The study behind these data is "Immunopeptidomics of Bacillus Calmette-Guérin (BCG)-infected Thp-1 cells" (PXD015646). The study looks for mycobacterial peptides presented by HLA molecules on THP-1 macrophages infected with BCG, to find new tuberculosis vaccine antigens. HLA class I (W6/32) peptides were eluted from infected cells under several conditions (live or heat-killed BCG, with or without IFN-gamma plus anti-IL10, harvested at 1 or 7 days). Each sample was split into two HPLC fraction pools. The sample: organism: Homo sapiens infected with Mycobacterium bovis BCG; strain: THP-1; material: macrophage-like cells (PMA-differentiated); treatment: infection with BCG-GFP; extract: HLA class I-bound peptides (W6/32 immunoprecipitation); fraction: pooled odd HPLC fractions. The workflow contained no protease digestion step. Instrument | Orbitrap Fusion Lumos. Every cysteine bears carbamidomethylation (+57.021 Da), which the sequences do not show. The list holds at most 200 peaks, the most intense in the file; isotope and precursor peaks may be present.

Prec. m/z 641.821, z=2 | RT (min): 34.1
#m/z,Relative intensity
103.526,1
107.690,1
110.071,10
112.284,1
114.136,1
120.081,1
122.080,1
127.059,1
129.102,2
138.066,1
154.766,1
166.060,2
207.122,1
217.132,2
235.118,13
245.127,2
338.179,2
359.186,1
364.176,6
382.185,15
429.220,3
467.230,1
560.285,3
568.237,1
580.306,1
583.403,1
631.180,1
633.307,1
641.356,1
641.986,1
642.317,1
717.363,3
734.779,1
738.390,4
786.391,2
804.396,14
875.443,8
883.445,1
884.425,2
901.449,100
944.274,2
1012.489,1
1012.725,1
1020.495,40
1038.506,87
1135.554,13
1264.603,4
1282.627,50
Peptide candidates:
  FPHPSHIERY: secure
Elemental formula: C60H83N17O15
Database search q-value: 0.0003
Protein match: Torsin-2A (TOR2A, Q5JU69)
Position in protein: 129-138
Identified fragments: 338.179 y2 +RY, 580.306 y4 +IE, 717.363 y5 +H, 359.186 y5^2+, 804.396 y6 +S, 901.449 y7 +P, 1038.506 y8 +H, 1135.554 y9 +P, 245.127 b2 +FP, 382.185 b3 +H, 786.391 y6-H2O, 883.445 y7-H2O, 884.425 y7-NH3, 1020.495 y8-H2O, 364.176 b3-H2O, 217.132 a2, 633.307 precursor-NH3^2+, 1282.627 precursor, 207.122 internal-PH-CO, 235.118 internal-PH, 110.071 imm. H, 120.081 imm. F